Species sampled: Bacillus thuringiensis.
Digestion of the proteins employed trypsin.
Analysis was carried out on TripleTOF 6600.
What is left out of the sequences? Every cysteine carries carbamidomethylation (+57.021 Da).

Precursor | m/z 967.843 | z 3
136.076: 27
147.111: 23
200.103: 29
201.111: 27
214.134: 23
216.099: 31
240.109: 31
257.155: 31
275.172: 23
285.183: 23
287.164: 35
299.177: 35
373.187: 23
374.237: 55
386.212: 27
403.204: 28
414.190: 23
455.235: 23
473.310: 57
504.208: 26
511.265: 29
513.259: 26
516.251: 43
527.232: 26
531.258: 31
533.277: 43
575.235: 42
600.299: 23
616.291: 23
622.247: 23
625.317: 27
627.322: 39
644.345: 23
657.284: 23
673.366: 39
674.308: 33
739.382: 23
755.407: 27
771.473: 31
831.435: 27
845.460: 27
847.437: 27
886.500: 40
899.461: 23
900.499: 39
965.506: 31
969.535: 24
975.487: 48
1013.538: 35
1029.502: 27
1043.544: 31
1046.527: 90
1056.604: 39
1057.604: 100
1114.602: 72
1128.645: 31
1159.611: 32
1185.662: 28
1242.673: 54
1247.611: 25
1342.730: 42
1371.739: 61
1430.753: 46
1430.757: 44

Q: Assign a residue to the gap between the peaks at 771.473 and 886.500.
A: The separation is 115.027, consistent with aspartate (D) at residue mass 115.027.

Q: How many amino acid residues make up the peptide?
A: Peptide length = 29 residues.

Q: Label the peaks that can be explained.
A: y1 +K 147.111, y2 +Q 275.172, y3 +V 374.237, y4 +V 473.310, y7 +GQI 771.473, y8 +D 886.500, y10 +GI 1056.604, y12 +DA 1242.673, b3 +TGG 216.099, b6 +VAF 533.277, b9 +SNL 847.437, b10 +Q 975.487, b11 +A 1046.527, b12 +L 1159.611, y5-NH3++ 285.183, b11-NH3 1029.502

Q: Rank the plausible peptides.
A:
* TGGVAFSNLQALAQAMVDAGIDGQIVVQK (prob. 99%)

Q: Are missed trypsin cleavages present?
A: Zero missed sites.

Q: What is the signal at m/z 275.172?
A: For m/z 275.172, the assignment is y2: the last 2 residues (QK), charge 1+.